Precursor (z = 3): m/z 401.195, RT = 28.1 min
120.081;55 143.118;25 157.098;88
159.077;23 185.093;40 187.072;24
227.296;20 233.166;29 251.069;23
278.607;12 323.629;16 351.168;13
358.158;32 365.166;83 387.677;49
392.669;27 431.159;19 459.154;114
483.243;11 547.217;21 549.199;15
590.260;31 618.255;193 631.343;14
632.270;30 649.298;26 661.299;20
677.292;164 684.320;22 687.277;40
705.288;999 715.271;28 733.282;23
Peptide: FIDAASNGGHGR (0.60)
Marked peaks:
* 120.081 = Imm-F
* 233.166 = a2
* 483.243 = y5
* 684.320 = y7

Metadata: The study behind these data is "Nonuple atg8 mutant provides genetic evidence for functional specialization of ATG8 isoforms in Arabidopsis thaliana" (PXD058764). The material is from Arabidopsis thaliana. The sample: strain: Col-0; material: seedlings, 7-day-old; extract: streptavidin pull-down of biotinylated proteins, on-bead trypsin digest. The digest was prepared with trypsin. Fragmentation by HCD; spectra measured on Orbitrap Exploris 480.